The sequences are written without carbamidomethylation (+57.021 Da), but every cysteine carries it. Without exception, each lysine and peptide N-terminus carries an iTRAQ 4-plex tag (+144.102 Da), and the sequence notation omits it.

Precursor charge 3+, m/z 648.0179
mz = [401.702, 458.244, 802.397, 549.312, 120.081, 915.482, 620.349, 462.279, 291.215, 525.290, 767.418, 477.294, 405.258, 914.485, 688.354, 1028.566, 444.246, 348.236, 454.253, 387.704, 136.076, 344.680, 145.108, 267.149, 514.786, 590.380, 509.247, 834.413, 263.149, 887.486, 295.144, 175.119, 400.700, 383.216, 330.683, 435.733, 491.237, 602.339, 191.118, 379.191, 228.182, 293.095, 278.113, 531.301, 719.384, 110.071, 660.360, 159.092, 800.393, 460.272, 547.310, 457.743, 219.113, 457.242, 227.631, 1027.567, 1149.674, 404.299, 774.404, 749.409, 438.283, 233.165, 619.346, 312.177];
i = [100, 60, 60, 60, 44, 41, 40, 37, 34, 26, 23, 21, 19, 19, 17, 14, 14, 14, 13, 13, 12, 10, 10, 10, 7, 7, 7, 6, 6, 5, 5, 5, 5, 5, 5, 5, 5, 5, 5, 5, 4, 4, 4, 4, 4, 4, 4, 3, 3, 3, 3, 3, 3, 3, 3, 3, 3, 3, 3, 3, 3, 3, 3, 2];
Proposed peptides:
1) THAAYNLLFFASGGGK 99%
Modifications: only the fixed ones; Calculated mass: 1941.0352 Da; Bond coverage: 14 of 15; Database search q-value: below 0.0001; Protein: BOS complex subunit NCLN (Ncln, Q8VCM8); Residues: 264-279
Labelled peaks:
  291.215 y1
  348.236 y2
  405.258 y3
  462.279 y4
  549.312 y5
  620.349 y6
  767.418 y7
  914.485 y8
  457.743 y8++
  1027.567 y9
  383.216 b2
  454.253 b3
  227.631 b3++
  525.290 b4
  263.149 b4++
  688.354 b5
  344.680 b5++
  802.397 b6
  401.702 b6++
  915.482 b7
  458.244 b7++
  1028.566 b8
  514.786 b8++
  531.301 y5-H2O
  602.339 y6-H2O
  749.409 y7-H2O
  660.360 a5
  774.404 a6
  887.486 a7
  191.118 int FA-CO
  219.113 int FA
  267.149 int FF-CO
  278.113 int YN
  295.144 int FF
  110.071 imm(H)
  120.081 imm(F)
  136.076 imm(Y)
  145.108 cleaved tag

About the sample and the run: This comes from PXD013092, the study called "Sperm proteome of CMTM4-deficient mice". Derived from Mus musculus. Sample conditions: material: sperm; itraq mix: Cmtm4 knockout and wild type. Digestion was done with trypsin. MS instrument: Q Exactive.